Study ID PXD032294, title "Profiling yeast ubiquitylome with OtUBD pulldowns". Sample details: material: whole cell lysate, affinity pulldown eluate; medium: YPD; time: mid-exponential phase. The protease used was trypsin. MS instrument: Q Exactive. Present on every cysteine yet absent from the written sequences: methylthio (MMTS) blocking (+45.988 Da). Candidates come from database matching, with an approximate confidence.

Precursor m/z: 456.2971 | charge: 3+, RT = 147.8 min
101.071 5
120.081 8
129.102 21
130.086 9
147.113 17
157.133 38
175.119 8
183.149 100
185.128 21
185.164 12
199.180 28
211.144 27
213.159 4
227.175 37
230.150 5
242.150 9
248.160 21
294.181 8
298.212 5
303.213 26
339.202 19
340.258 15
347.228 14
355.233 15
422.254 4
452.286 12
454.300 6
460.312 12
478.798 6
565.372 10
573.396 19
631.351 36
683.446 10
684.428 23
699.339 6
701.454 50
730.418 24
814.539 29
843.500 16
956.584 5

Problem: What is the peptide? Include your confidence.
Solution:
- ALLLLLVGGVDKR, 99%

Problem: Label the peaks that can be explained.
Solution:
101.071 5 none
120.081 8 none
129.102 21 none
130.086 9 none
147.113 17 none
157.133 38 a2
175.119 8 y1
183.149 100 none
185.128 21 b2
185.164 12 none
199.180 28 none
211.144 27 none
213.159 4 none
227.175 37 none
230.150 5 none
242.150 9 none
248.160 21 none
294.181 8 none
298.212 5 b3
303.213 26 y2
339.202 19 none
340.258 15 int. LLL
347.228 14 none
355.233 15 none
422.254 4 y8²⁺
452.286 12 none
454.300 6 none
460.312 12 none
478.798 6 y9²⁺
565.372 10 none
573.396 19 none
631.351 36 y6
683.446 10 none
684.428 23 none
699.339 6 none
701.454 50 none
730.418 24 y7
814.539 29 none
843.500 16 y8
956.584 5 y9